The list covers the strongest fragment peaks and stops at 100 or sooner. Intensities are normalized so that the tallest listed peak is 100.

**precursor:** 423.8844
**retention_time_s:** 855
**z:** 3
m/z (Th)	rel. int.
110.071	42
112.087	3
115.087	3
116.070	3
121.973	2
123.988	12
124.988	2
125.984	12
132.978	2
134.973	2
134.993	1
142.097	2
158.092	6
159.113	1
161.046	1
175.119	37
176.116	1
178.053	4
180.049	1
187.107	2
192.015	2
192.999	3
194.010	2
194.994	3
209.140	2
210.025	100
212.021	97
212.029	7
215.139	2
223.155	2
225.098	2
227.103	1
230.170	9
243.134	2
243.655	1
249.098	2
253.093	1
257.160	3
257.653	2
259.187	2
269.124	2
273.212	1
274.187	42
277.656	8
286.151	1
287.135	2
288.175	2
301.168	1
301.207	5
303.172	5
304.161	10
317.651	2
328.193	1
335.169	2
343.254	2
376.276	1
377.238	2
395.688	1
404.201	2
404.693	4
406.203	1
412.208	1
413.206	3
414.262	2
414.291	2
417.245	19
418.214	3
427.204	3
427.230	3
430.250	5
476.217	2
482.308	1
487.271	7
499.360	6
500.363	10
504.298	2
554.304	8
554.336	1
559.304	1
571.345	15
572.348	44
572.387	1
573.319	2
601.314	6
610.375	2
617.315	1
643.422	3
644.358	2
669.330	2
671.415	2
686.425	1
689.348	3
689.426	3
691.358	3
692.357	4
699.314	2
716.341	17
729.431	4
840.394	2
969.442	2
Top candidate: (+229.16)-AEGNDHIER
ID confidence: 0.99
Lower-ranked matches: none close
Mods: a TMT 6/10/11-plex tag on the N-terminus
Elemental formula: C49[13C]4H85N16[15N]O19
Precursor error: +0.1 ppm
Intensity explained: 30%
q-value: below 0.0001
Protein: BOS complex subunit NOMO1 (Nomo1, Q6GQT9)
Location: 1012-1020
Fragment ions: 110.07 -> imm H, 112.09 -> imm R-NH3, 158.09 -> y1-NH3, 175.12 -> y1, 230.17 -> intact tag, 273.21 -> a1, 277.66 -> y4++, 286.15 -> y2-H2O, 287.14 -> y2-NH3, 301.21 -> b1, 304.16 -> y2, 335.17 -> y5++, 417.25 -> y3, 427.20 -> b6++, 430.25 -> b2, 476.22 -> y8-H2O++, 487.27 -> b3, 554.30 -> y4, 573.32 -> a4, 601.31 -> b4, 669.33 -> y5, 699.31 -> b5-NH3, 716.34 -> b5, 840.39 -> y7, 969.44 -> y8

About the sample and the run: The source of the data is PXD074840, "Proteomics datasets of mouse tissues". The biological source of the sample is Mus musculus. The sample: strain: C57BL/6N; sex: male and female mixed in TMT set. The sample was digested using trypsin. Spectra from Orbitrap Exploris 240, fragmentation method HCD.